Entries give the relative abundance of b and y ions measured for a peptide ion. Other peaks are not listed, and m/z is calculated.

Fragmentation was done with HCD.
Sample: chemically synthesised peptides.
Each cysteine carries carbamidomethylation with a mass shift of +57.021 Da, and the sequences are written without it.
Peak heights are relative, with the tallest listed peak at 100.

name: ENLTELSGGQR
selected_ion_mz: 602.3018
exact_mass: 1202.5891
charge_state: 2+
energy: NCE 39
mz: [175.119,244.093,303.178,357.177,360.199,417.220,504.252,617.337,746.379,847.427,960.511]
relInt: [29,70,4,7,6,38,94,94,78,100,29]
ion: ["y1+","b2+","y2+","b3+","y3+","y4+","y5+","y6+","y7+","y8+","y9+"]

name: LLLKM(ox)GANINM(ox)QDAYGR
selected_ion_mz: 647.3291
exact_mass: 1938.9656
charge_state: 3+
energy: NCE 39
mz: [175.119,227.175,232.140,308.199,340.259,372.228,395.204,429.249,466.241,468.354,485.791,581.268,599.269,615.390,672.411,709.326,743.448,856.362,857.491,970.405,1084.618]
relInt: [25,52,31,1,6,1,30,2,100,2,1,57,1,3,2,40,8,10,16,10,1]
ion: ["y1+","b2+","y2+","b5++","b3+","b7++","y3+","b8++","y4+","b4+","b9++","y5+","y10++","b5+","b6+","y6+","b7+","y7+","b8+","y8+","b10+"]

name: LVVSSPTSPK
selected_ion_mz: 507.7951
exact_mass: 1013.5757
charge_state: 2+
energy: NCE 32
mz: [147.113,213.160,244.166,312.228,331.198,451.253,529.298,616.330,703.362,771.425,802.430,901.499]
relInt: [4,61,12,3,6,2,19,16,47,1,100,8]
ion: ["y1+","b2+","y2+","b3+","y3+","y9++","y5+","y6+","y7+","b8+","y8+","y9+"]

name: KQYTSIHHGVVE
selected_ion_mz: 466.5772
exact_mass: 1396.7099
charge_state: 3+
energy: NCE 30
mz: [148.060,247.129,257.161,403.219,420.224,439.230,498.257,521.272,526.767,576.301,608.304,625.836,721.388,858.447,995.506]
relInt: [81,27,5,3,2,3,14,2,81,100,4,25,2,12,4]
ion: ["y1+","y2+","b2+","y4+","b3+","y8++","b8++","b4+","b9++","b10++","b5+","b11++","b6+","b7+","b8+"]

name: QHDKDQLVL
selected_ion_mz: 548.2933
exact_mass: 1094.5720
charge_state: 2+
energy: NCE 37
mz: [132.102,231.170,266.125,312.640,376.670,381.152,433.212,509.247,624.274,752.332,865.416]
relInt: [100,96,50,32,11,46,18,14,93,57,39]
ion: ["y1+","y2+","b2+","b5++","b6++","b3+","b7++","b4+","b5+","b6+","b7+"]

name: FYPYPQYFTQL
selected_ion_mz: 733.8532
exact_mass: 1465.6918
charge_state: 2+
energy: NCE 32
mz: [132.102,260.160,311.139,361.208,408.192,571.255,671.340,796.366,896.451,959.430,1059.515,1106.498,1156.567]
relInt: [44,58,100,28,37,14,13,58,53,25,5,7,10]
ion: ["y1+","y2+","b2+","y3+","b3+","b4+","y5+","b6+","y7+","b7+","y8+","b8+","y9+"]

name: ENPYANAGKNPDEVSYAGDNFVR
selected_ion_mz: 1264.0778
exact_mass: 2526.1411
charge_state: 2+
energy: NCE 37
mz: [175.119,244.093,274.187,341.146,421.256,504.209,535.299,575.246,650.326,707.347,760.326,778.384,941.448,1028.480,1127.548,1142.535,1256.591,1371.618,1468.670,1582.713,1710.808,1767.830,1838.867,1952.910]
relInt: [31,67,4,14,7,14,100,12,8,20,4,21,19,48,28,7,49,10,93,29,6,15,7,5]
ion: ["y1+","b2+","y2+","b3+","y3+","b4+","y4+","b5+","y5+","y6+","b7+","y7+","y8+","y9+","y10+","y21++","y11+","y12+","y13+","y14+","y15+","y16+","y17+","y18+"]

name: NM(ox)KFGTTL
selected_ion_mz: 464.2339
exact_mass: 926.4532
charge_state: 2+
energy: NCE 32
mz: [132.102,233.150,262.086,297.639,334.197,348.163,390.181,391.219,398.687,537.249,538.287,594.270,666.382,695.318,796.366,813.417]
relInt: [100,73,34,1,3,1,9,2,2,10,12,7,46,6,3,6]
ion: ["y1+","y2+","b2+","b5++","y3+","b6++","b3+","y4+","b7++","b4+","y5+","b5+","y6+","b6+","b7+","y7+"]

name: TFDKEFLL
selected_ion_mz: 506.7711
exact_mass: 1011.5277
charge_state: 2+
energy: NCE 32
mz: [132.102,245.186,249.123,364.150,384.682,441.224,492.245,621.288,649.392,764.419,768.356,881.440,911.487]
relInt: [100,24,36,12,4,3,26,35,10,65,92,36,12]
ion: ["y1+","y2+","b2+","b3+","b6++","b7++","b4+","b5+","y5+","y6+","b6+","b7+","y7+"]